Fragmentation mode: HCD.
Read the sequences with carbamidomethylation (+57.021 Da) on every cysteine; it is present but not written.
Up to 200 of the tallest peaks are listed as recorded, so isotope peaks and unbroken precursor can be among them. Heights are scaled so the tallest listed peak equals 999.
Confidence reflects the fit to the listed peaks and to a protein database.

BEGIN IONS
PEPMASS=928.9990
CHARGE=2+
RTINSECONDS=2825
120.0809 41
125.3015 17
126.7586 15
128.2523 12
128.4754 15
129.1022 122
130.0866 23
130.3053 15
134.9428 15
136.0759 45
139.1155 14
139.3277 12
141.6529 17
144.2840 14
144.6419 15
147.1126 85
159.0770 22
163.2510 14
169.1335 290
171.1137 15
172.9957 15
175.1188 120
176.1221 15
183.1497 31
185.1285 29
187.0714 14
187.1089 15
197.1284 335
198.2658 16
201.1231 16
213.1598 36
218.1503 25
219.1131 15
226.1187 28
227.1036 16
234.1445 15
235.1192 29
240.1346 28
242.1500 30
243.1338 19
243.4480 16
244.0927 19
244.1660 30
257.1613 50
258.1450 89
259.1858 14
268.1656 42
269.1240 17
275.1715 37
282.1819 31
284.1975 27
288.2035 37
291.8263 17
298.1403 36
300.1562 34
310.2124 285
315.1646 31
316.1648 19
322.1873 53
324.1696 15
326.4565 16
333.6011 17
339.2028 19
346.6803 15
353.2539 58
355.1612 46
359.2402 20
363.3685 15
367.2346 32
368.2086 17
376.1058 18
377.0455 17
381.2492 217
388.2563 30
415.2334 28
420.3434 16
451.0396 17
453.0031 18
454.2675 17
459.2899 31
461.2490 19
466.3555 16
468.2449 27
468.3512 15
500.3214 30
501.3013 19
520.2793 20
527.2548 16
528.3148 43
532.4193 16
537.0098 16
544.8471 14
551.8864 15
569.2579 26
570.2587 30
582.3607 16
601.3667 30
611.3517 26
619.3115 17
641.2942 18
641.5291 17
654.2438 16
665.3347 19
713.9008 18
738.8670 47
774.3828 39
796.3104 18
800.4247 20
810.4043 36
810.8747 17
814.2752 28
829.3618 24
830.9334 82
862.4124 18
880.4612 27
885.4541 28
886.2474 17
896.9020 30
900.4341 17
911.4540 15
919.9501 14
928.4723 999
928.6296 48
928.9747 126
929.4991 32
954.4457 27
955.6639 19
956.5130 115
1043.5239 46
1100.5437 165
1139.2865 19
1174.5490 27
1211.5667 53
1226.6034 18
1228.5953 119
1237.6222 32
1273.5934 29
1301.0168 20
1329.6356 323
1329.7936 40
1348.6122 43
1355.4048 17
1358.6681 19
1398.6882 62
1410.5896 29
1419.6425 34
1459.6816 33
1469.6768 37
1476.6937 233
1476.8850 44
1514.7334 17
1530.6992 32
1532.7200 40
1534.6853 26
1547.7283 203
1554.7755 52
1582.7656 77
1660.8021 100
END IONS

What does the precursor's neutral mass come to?
The expression (m/z − 1.00728) × 2 evaluates to 1855.983 Da.

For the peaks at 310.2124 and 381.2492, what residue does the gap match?
Gap 71.0368: alanine (A), residue mass 71.0371.

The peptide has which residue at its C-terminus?
That is lysine (K).

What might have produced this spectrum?
1. PVLAFTQGSPERDALQK, 99%

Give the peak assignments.
147.1126 = y1 | 275.1715 = y2 | 388.2563 = y3 | 459.2899 = y4 | 956.5130 = y8 | 1043.5239 = y9 | 1100.5437 = y10 | 665.3347 = y12 2+ | 738.8670 = y13 2+ | 774.3828 = y14 2+ | 830.9334 = y15 2+ | 880.4612 = y16 2+ | 197.1284 = b2 | 310.2124 = b3 | 381.2492 = b4 | 528.3148 = b5 | 1398.6882 = b13 | 129.1022 = y1-H2O | 130.0866 = y1-NH3 | 257.1613 = y2-H2O | 258.1450 = y2-NH3 | 611.3517 = b6-H2O | 169.1335 = a2 | 353.2539 = a4 | 500.3214 = a5 | 284.1975 = int(VLA) | 300.1562 = int(DAL) | 120.0809 = immonium F

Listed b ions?
b2, b3, b4, b5 and b13.